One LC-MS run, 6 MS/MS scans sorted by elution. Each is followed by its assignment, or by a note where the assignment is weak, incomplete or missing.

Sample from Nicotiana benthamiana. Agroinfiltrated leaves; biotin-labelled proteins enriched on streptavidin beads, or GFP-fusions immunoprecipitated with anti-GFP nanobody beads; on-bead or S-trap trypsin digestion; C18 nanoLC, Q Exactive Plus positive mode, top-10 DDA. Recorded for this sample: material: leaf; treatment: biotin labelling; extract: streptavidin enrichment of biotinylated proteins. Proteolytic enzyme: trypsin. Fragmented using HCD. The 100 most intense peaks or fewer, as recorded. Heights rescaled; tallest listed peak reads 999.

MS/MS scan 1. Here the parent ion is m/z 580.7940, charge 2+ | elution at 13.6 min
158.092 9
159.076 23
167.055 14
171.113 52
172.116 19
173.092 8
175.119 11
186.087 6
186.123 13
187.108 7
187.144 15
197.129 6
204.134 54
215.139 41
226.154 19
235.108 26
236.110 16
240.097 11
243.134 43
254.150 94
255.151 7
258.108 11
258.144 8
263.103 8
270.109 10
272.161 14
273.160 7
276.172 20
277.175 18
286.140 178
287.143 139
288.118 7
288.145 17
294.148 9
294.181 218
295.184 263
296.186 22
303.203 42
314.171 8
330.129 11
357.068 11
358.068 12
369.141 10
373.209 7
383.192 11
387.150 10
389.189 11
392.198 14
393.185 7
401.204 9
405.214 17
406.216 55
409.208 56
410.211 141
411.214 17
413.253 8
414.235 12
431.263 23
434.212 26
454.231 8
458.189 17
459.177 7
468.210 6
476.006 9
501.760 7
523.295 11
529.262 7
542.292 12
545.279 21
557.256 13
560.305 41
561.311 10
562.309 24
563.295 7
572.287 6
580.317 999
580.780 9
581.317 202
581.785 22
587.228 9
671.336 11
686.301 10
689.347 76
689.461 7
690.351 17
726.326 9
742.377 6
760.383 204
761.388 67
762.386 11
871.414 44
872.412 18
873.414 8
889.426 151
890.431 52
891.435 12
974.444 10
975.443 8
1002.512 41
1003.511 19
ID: no confident match
Precursor neutral mass: 1159.573 Da

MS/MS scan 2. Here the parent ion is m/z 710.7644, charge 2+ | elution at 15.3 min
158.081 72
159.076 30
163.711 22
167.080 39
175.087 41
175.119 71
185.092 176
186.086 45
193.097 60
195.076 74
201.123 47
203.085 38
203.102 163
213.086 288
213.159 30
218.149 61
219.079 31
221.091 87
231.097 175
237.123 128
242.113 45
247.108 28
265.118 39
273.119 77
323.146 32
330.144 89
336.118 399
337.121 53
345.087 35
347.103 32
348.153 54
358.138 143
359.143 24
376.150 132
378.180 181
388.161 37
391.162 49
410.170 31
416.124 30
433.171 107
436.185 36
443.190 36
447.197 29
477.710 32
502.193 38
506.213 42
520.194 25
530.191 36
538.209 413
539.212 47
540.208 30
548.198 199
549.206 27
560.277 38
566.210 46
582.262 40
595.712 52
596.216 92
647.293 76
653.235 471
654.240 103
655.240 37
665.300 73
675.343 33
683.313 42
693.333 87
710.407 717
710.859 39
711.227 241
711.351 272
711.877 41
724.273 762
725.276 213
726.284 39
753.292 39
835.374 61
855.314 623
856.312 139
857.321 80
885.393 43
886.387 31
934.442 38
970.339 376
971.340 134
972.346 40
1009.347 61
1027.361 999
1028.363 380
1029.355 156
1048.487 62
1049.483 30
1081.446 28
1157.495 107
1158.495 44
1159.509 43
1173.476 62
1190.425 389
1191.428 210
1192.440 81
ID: ETYGDMAGC(+57.02)C(+57.02)EK
How sure: 0.75
Precursor neutral mass: 1419.514 Da
What each peak is: y9 (1027.36), y6 (724.27), y7 (855.31), y5 (653.24), a5 (538.21), int(YGD) (336.12), y10 (1190.43), y9 isotope (1028.36), y8 (970.34), b2-H2O (213.09), y6 isotope (725.28), y10 isotope (1191.43), b5-H2O (548.20), b2 (231.10), a2 (203.10), y7 isotope (856.31), y8 isotope (971.34), b3-H2O (376.15), int(TY-CO) (237.12), b4-H2O (433.17), y5 isotope (654.24), y4 (596.22), int(YG) (221.09), y10 2nd isotope (1192.44), y7 2nd isotope (857.32), y9-H2O (1009.35), int(YG-CO) (193.10), int(YGD) isotope (337.12), y10^2 (595.71), a5 isotope (539.21), b5 (566.21), y8 2nd isotope (972.35), y6 2nd isotope (726.28), int(TY) (265.12), int(MA) (203.09), y5 2nd isotope (655.24), y3 (436.19), int(TY-H2O) (247.11), b5-H2O isotope (549.21)

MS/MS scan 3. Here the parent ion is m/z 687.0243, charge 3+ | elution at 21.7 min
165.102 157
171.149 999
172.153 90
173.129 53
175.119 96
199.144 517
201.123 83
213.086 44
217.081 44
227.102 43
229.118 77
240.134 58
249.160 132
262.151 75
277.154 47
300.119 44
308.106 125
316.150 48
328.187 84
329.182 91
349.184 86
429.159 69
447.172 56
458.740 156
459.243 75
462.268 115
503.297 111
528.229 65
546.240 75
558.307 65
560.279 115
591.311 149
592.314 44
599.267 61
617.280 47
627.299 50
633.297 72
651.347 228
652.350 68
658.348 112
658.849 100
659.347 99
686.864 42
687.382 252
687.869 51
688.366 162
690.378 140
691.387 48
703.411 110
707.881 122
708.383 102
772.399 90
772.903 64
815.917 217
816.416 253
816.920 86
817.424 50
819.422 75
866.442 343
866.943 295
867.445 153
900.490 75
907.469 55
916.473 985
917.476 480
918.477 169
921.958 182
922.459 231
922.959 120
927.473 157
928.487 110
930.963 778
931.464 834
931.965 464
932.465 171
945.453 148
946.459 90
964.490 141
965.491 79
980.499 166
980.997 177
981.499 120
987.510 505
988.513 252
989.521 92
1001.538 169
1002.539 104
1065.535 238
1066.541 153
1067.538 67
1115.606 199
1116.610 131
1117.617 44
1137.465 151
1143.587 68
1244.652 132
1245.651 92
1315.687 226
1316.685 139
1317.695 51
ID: VVETSEVAEKVPESEIASR
How sure: 0.75
Precursor neutral mass: 2058.051 Da
What each peak is: a2 (171.15), y17^2 isotope (931.46), y17^2 (930.96), b2 (199.14), y9 (987.51), y17^2 2nd isotope (931.97), y16^2 (866.44), y16^2 isotope (866.94), y15^2 isotope (816.42), y9 isotope (988.51), y17-NH3^2 (922.46), y12 (1315.69), y15^2 (815.92), y10 (1115.61), y17-H2O^2 (921.96), y18^2 isotope (981.00), y17^2 3rd isotope (932.47), y18^2 (980.50), y16^2 2nd isotope (867.45), y12 isotope (1316.69), y11 (1244.65), y10 isotope (1116.61), y13^2 (707.88), y17-NH3^2 isotope (922.96), y18^2 2nd isotope (981.50), y12^2 (658.35), y13^2 isotope (708.38), y12^2 isotope (658.85), y12^2 2nd isotope (659.35), y1 (175.12), y11 isotope (1245.65), y9 2nd isotope (989.52), int(AEK) (329.18), a2 isotope (172.15), y14^2 (772.40), y15^2 2nd isotope (816.92), b3 (328.19), int(VE-CO) (201.12), int(VE) (229.12), y2 (262.15), y10^2 (558.31), y14^2 isotope (772.90), int(ETSE) (447.17), y12 2nd isotope (1317.70), b6-H2O (627.30), y15^2 3rd isotope (817.42), int(SEV) (316.15), y10 2nd isotope (1117.62), int(SE) (217.08), int(PE) (227.10)

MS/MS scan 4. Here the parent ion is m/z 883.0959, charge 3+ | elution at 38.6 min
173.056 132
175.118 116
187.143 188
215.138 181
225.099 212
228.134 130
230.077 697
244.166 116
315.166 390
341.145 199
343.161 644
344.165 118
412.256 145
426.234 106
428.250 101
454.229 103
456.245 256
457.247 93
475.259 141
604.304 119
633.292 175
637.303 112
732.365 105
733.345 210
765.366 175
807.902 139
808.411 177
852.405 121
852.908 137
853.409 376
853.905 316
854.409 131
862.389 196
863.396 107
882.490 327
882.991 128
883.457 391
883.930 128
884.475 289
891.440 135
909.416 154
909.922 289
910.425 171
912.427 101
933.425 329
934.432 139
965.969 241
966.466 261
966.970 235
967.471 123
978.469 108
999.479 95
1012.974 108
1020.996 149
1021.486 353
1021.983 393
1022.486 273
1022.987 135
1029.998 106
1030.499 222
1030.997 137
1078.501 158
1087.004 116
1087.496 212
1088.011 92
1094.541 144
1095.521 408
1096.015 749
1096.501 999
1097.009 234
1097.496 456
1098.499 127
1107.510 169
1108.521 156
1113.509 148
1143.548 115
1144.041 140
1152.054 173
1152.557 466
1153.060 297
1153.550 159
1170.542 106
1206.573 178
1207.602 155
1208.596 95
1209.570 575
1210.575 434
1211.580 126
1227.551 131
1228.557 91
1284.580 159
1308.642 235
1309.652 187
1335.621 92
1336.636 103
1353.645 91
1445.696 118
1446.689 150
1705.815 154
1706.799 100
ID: DGGLLMQLNGNSHVIYAEEEAAGTR isolated at M+2
How sure: 0.98
Formula: C111H177N33O40S
Protein match: Acetyl-CoA carboxylase 1 (LOC107784654, A0AC58SC23)
Precursor neutral mass: 2646.266 Da (M+2 peak)
Residues whose order the peaks leave open: D1-G2, N11-S12, A21-T24
What each peak is: y10 (1096.50), y20^2 isotope (1096.02), b3 (230.08), b4 (343.16), y11 (1209.57), y21^2 isotope (1152.56), y10 isotope (1097.50), y11 isotope (1210.58), y20^2 (1095.52), b19^2 isotope (1021.98), a4 (315.17), y16^2 2nd isotope (853.41), b19^2 (1021.49), y9 (933.43), y16^2 3rd isotope (853.91), y21^2 2nd isotope (1153.06), y17^2 isotope (909.92), b19^2 2nd isotope (1022.49), y18^2 isotope (966.47), b5 (456.25), y18^2 (965.97), y18^2 2nd isotope (966.97), y12 (1308.64), y19^2 isotope (1030.50), int(SH) (225.10), y7 (733.35), y8 (862.39), y12 isotope (1309.65), y21^2 (1152.05), y17^2 2nd isotope (910.43), y17^2 (909.42), y13 isotope (1446.69), y19-H2O^2 (1021.00), y5 (475.26), y21-NH3^2 isotope (1144.04), y9 isotope (934.43), y19^2 2nd isotope (1031.00), y16^2 isotope (852.91), b19^2 3rd isotope (1022.99), b2 (173.06), b24-NH3^2 (1227.55), int(LN) (228.13), y10 2nd isotope (1098.50), y11 2nd isotope (1211.58), y18^2 3rd isotope (967.47), y16^2 (852.41), y6 (604.30), y13 (1445.70), b4 isotope (344.17), y20-NH3^2 (1087.00), y1 (175.12), y21-NH3^2 (1143.55), b19-NH3^2 (1012.97), y8 isotope (863.40), y19^2 (1030.00), a5 (428.25), b10 (999.48), b5 isotope (457.25)

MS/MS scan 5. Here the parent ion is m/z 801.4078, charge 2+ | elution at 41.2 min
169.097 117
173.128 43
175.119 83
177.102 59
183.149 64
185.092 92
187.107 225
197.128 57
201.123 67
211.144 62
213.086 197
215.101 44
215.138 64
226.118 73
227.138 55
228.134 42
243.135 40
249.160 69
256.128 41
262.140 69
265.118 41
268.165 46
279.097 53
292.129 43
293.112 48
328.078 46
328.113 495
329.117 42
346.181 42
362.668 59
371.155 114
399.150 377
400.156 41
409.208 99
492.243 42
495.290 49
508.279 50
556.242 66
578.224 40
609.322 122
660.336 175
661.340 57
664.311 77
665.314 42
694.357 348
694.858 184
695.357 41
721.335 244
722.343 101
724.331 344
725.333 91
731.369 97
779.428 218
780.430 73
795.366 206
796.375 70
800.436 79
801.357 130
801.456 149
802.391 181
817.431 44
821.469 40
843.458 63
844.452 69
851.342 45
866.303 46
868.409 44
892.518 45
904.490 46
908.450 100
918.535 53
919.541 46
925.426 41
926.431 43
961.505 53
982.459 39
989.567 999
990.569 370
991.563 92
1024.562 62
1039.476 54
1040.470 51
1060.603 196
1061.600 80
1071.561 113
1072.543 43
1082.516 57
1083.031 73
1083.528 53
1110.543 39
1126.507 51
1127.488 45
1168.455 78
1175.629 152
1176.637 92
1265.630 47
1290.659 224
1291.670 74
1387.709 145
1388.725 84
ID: N(+0.98)VPDDAPLGLTVFDK
How sure: 0.90
Formula: C72H112N16O25
Precursor neutral mass: 1600.801 Da
Residues whose order the peaks leave open: N1-V2, G9-L10, D14-K15
What each peak is: y9 (989.57), int(PDD) (328.11), int(PDDA) (399.15), y9 isotope (990.57), y13^2 (694.36), a2 (187.11), y12 (1290.66), y7 (779.43), y10 (1060.60), y13^2 isotope (694.86), y11 (1175.63), y13 (1387.71), y5 (609.32), y3 (409.21), y9 2nd isotope (991.56), y11 isotope (1176.64), y10 isotope (1061.60), y12 isotope (1291.67), y7 isotope (780.43), y2 (262.14), y4 (508.28), y9^2 (495.29), int(PLG) (268.17), y8 (892.52), b2 (215.10), int(PDD) isotope (329.12), y13^2 2nd isotope (695.36), int(PDDA) isotope (400.16)

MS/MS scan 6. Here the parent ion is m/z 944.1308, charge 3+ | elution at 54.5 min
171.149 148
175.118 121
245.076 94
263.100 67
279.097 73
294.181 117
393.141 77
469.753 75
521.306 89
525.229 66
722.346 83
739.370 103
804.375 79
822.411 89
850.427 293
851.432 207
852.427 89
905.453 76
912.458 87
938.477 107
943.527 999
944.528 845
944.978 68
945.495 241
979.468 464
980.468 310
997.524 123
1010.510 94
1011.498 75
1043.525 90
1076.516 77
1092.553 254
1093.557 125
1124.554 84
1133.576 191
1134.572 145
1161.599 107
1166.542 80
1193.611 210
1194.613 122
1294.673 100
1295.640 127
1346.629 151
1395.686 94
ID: VVDNNTITVSFDETTTLEDVDNLFK isolated at M+1
How sure: 0.90
Formula: C123H193N29O47
Protein match: Glycine cleavage system P protein (LOC107781010, A0A1S3YYG2)
Precursor neutral mass: 2829.371 Da (M+1 peak)
Residues whose order the peaks leave open: V1-S10, F11-E13, D19-D21, N22-L23, F24-K25
What each peak is: y8 (979.47), y8 isotope (980.47), y7 (850.43), y9 (1092.55), y10 (1193.61), y7 isotope (851.43), a2 (171.15), y9 isotope (1093.56), y10 isotope (1194.61), y2 (294.18), y12 (1395.69), int(DE) (245.08), b10 (1043.53), y4 (521.31), int(FD) (263.10), b5-NH3 (525.23)